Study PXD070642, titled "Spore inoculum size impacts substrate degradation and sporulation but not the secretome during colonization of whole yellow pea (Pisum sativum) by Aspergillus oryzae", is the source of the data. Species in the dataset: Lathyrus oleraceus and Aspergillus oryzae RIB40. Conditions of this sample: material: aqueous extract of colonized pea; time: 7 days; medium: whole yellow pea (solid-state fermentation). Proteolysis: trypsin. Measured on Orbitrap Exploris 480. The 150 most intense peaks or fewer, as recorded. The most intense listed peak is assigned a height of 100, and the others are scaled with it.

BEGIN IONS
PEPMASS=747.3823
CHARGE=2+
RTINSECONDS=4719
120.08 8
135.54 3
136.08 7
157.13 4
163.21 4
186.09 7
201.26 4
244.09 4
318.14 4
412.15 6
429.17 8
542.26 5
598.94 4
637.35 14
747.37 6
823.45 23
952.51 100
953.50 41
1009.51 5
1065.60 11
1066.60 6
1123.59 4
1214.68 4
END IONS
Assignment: AGDGQLPFAPAFFR
Estimated probability: 90%
Could also be: -
Elemental formula: C71H100N18O18
Calculated mass: 1492.7463 Da
Precursor mass error: +2.5 ppm
Matched intensity: 60%
Cleavages seen: 4 of 13
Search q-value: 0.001
Source protein: DNA, SC012 (AO090012000157, Q2UDI8)
Observed mass: 1492.750 Da
Order not shown by the fragments: A1-D3, G4-Q5, P7-A9, P10-R14
Peak identities: {"120.08": "imm F", "186.09": "int GQ", "244.09": "b3", "412.15": "b5-NH3", "429.17": "b5", "542.26": "b6", "637.35": "y5", "952.51": "y8", "1065.60": "y9", "1066.60": "y9 13C"}